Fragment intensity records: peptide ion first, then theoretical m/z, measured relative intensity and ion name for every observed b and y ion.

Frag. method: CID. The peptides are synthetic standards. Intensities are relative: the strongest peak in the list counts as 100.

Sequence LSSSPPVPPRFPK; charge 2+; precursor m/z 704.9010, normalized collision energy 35
201.123 1 (b2)
244.166 6 (y2)
288.155 3 (b3)
371.224 5 (y6^2)
375.187 2 (b4)
391.234 2 (y3)
420.758 2 (y7^2)
469.285 6 (y8^2)
472.240 5 (b5)
517.811 100 (y9^2)
547.335 6 (y4)
561.327 11 (y10^2)
569.293 4 (b6)
583.322 6 (b11^2)
604.843 11 (y11^2)
631.848 10 (b12^2)
644.388 12 (y5)
648.359 20 (y12^2)
668.361 54 (b7)
741.441 97 (y6)
765.414 2 (b8)
840.509 4 (y7)
862.467 2 (b9)
937.562 20 (y8)
1018.568 6 (b10)
1034.615 20 (y9)
1121.647 2 (y10)
1165.636 6 (b11)
1208.679 2 (y11)
1262.689 2 (b12)

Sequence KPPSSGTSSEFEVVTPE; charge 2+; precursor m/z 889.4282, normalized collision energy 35
323.208 1 (b3)
346.161 22 (y3)
410.240 1 (b4)
415.206 1 (b9^2)
445.229 2 (y4)
497.272 1 (b5)
544.298 2 (y5)
617.783 1 (b12^2)
655.341 1 (b7)
667.317 2 (b13^2)
673.340 1 (y6)
716.851 3 (b14^2)
742.373 2 (b8)
767.375 34 (b15^2)
815.902 5 (b16^2)
820.409 1 (y7)
829.405 1 (b9)
949.451 1 (y8)
958.448 3 (b10)
1036.483 1 (y9)
1105.516 4 (b11)
1123.515 1 (y10)
1224.563 1 (y11)
1234.559 9 (b12)
1281.584 1 (y12)
1333.627 19 (b13)
1368.617 1 (y13)
1432.695 59 (b14)
1533.743 100 (b15)
1552.701 1 (y15)
1649.754 1 (y16)

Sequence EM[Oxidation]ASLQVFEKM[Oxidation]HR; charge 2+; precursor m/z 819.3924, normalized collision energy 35
277.085 5 (b2)
312.178 9 (y2)
348.122 2 (b3)
432.213 5 (y6^2)
435.154 5 (b4)
459.213 28 (y3)
481.747 4 (y7^2)
548.238 5 (b5)
587.308 70 (y4)
590.289 100 (b10^2)
602.319 44 (y9^2)
676.297 13 (b6)
681.353 33 (y11^2)
716.351 22 (y5)
732.336 22 (b12^2)
754.871 30 (y12^2)
775.365 66 (b7)
863.419 54 (y6)
922.434 7 (b8)
962.488 30 (y7)
1051.476 16 (b9)
1090.546 31 (y8)
1179.571 5 (b10)
1203.630 14 (y9)
1290.662 5 (y10)
1326.607 5 (b11)
1361.699 6 (y11)
1463.666 21 (b12)